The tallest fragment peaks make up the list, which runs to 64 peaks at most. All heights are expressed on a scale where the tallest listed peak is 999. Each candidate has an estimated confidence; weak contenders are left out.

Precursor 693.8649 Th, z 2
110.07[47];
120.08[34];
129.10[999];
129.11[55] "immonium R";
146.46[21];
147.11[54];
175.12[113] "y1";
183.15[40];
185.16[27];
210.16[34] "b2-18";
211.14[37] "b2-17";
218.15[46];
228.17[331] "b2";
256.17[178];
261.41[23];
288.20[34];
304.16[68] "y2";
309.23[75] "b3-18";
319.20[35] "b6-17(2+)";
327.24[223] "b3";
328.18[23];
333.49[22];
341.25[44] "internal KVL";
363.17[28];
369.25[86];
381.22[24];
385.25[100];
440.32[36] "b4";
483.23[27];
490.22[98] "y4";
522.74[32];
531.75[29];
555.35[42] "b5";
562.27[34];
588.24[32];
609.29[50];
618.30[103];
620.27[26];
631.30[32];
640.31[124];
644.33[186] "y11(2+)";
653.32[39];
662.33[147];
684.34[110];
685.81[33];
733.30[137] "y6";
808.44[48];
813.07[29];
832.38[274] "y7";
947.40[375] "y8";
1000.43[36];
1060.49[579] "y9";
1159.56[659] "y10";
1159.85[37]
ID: VKVLDVNEGEER [0.99]
PTMs: none
Elemental formula: C58H99N17O22
Monoisotopic mass: 1385.7151 Da
Intensity explained: 55%
Bonds covered: 9 of 11
Protein: 30S ribosomal protein S1 (rpsA, A0ABN3ZBF6)
Residues: 325-336
Species: Bacillus atrophaeus

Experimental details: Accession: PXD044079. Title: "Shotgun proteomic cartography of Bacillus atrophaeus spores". The biological source of the sample is Bacillus atrophaeus ATCC 9372. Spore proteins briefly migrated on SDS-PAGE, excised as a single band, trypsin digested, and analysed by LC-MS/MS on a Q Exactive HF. Sample details: strain: ATCC 9372; material: spores; extract: SDS-PAGE single band, trypsin digest. Digestion enzyme: trypsin. These spectra were measured on Q Exactive HF.